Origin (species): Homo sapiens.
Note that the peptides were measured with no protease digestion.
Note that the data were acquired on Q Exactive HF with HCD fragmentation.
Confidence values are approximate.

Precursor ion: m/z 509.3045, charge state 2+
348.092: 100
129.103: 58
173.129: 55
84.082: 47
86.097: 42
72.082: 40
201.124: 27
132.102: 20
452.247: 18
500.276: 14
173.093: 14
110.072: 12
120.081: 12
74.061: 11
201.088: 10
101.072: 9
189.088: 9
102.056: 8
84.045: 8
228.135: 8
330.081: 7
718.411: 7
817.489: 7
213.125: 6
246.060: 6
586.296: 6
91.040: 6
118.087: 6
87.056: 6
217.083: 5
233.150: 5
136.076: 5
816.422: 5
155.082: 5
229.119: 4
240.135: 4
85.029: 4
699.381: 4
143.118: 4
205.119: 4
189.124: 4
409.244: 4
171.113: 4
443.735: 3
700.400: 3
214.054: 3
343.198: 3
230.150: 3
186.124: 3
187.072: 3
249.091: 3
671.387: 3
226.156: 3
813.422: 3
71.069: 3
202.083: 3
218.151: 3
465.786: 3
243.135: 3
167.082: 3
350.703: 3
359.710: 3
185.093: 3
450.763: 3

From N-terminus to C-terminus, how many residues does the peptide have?
Peptide length = 9 residues.

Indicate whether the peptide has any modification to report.
The answer is no.

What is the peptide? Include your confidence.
{"SLVDKTKQV": "95%"}

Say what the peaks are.
72.08 → imm. V
74.06 → imm. T
84.05 → imm. Q-NH3
84.08 → imm. K-NH3
86.10 → imm. L/I
101.07 → imm. Q
118.09 → y1
173.13 → a2
201.12 → b2
228.14 → y2-H2O
229.12 → y2-NH3
343.20 → internal VDK
350.70 → y6-H2O^2+
359.71 → y6^2+
409.24 → y7^2+
450.76 → b8^2+
465.79 → y8^2+
700.40 → y6-H2O
718.41 → y6
817.49 → y7